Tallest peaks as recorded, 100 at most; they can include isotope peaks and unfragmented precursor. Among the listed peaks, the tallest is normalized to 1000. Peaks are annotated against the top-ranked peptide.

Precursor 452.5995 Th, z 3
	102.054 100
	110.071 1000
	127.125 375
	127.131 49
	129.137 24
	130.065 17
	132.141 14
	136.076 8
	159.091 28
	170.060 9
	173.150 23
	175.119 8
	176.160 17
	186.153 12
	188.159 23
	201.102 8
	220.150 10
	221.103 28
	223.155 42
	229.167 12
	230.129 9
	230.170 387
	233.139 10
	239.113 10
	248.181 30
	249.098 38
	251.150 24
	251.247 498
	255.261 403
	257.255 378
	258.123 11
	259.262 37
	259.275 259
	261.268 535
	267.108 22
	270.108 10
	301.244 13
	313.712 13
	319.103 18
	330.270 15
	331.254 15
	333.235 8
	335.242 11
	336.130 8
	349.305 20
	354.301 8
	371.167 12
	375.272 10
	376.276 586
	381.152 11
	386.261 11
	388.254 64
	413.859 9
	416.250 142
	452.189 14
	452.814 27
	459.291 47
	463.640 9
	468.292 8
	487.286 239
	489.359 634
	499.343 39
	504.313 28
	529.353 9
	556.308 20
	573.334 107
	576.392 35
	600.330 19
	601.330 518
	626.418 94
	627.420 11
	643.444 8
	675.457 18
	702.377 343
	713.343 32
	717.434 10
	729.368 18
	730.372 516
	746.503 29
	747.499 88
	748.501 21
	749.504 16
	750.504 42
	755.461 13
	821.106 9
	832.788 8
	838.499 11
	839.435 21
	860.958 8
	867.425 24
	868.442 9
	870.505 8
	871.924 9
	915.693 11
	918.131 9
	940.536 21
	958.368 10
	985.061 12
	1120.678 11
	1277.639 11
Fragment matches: 376.276 is y1 +K[TMT6plex], 489.359 is y2 +L, 626.418 is y3 +H, 313.712 is y3^2, 755.461 is y4 +E, 940.536 is y6 +AN, 416.250 is b1 +[TMT6plex]-W, 487.286 is b2 +A, 601.330 is b3 +N, 730.372 is b4 +E, 867.425 is b5 +H, 713.343 is b4-NH3, 388.254 is a1, 459.291 is a2, 573.334 is a3, 702.377 is a4, 839.435 is a5, 223.155 is internal HL-CO, 239.113 is internal EH-CO, 249.098 is internal EH-H2O, 251.150 is internal HL, 267.108 is internal EH, 381.152 is internal NEH, 452.189 is internal ANEH, 102.054 is imm. E, 110.071 is imm. H, 159.091 is imm. W, 230.170 is whole tag, 127.125 is reporter ion, 127.131 is reporter ion, 129.137 is reporter ion, 627.420 is y3 13C
Top hit: [TMT6plex]-WANEHLK[TMT6plex] 99%
PTMs: a TMT 6/10/11-plex tag on the N-terminus and a TMT 6/10/11-plex tag on K7; Formula: C57[13C]8H100N14[15N]2O15; Intensity explained: 64%; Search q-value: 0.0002; Neutral mass: 1354.777 Da; Order taken from the database: none

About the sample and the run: Sample species: Mytilus galloprovincialis. Sample conditions: run type: fraction series; material: gills; mixed conditions: control, solvent control (acetone) and TDCPP 10 µg/L at 7 and 28 days; extract: high pH reversed-phase peptide fraction; fraction: fraction 6. enzyme=trypsin. Note that the instrument was LTQ Orbitrap Elite.